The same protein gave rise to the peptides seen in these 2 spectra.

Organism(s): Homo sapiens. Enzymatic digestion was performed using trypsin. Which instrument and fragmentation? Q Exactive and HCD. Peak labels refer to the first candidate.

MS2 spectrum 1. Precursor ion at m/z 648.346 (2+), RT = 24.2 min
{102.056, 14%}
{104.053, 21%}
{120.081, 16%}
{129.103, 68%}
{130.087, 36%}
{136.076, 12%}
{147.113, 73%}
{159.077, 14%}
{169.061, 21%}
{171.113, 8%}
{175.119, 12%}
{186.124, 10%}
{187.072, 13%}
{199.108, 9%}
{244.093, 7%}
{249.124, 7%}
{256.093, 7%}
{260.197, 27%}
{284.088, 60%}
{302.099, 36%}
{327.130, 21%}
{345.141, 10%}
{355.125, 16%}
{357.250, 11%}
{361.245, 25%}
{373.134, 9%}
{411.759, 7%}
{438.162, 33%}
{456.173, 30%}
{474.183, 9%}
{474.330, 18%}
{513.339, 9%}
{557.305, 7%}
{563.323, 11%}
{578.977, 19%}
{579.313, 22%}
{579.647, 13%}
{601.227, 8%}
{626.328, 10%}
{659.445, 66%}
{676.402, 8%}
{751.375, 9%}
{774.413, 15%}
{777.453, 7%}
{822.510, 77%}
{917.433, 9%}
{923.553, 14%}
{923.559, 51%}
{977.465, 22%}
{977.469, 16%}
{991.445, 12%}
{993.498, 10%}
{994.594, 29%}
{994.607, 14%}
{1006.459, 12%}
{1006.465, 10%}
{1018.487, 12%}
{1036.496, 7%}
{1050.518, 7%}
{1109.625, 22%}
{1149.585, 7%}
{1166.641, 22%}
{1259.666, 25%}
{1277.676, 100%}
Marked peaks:
y1 +K: 147.113
y2 +L: 260.197
y3 +T: 361.245
y4 +L: 474.330
y6 +GK: 659.445
y7 +Y: 822.510
y7++: 411.759
y8 +T: 923.559
y9 +A: 994.594
y10 +D: 1109.625
y11 +G: 1166.641
b2 +EG: 187.072
b3 +D: 302.099
b4 +A: 373.134
b5 +T: 474.183
b10: 1036.496
b11 +L: 1149.585
y1-H2O: 129.103
y1-NH3: 130.087
b2-H2O: 169.061
b3-H2O: 284.088
b4-H2O: 355.125
b5-H2O: 456.173
b9-H2O: 917.433
b10-H2O: 1018.487
a1: 102.056
a2: 159.077
a4: 345.141
GK internal: 186.124
GDA internal: 244.093
immonium Y: 136.076
Best hit: EGDATYGKLTLK
Probability correct: 0.99

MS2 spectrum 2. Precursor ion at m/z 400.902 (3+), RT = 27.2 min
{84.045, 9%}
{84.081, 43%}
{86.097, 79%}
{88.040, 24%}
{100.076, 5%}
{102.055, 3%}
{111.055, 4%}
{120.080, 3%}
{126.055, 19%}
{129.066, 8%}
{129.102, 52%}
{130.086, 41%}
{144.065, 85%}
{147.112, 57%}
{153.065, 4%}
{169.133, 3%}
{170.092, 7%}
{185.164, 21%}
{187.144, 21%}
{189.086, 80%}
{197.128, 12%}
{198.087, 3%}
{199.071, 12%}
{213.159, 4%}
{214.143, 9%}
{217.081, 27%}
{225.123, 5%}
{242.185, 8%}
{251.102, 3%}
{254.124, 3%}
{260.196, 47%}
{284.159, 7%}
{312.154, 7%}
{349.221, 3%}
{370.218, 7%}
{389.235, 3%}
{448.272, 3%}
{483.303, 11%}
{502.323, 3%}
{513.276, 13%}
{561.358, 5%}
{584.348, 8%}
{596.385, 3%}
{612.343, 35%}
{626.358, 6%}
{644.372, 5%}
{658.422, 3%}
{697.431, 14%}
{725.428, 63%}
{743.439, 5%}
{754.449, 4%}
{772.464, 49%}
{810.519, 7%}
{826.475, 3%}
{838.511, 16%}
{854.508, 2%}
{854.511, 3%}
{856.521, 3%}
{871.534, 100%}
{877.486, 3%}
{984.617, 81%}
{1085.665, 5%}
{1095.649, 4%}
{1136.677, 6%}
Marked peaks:
y1 +K: 147.112
y2 +L: 260.196
y3 +E: 389.235
y4 +I: 502.323
y5 +R: 658.422
y6 +N: 772.464
y7 +V: 871.534
y8 +L: 984.617
y9 +T: 1085.665
b2 +DT: 217.081
y1-H2O: 129.102
y1-NH3: 130.086
y2-H2O: 242.185
y6-H2O: 754.449
y7-NH3: 854.511
b2-H2O: 199.071
b3-H2O: 312.154
a1: 88.040
a2: 189.086
LV-CO internal: 185.164
LV internal: 213.159
VNR internal: 370.218
LVNR internal: 483.303
NRIE internal: 513.276
immonium E-H2O: 84.045
immonium K-NH3: 84.081
immonium L/I: 86.097
immonium E: 102.055
Best hit: DTLVNRIELK
Probability correct: 0.99

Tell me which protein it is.
Green fluorescent protein (GFP, P42212, Aequorea victoria).

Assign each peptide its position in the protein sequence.
EGDATYGKLTLK (34-45), DTLVNRIELK (117-126).

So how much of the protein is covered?
Coverage 9% (22/238 residues).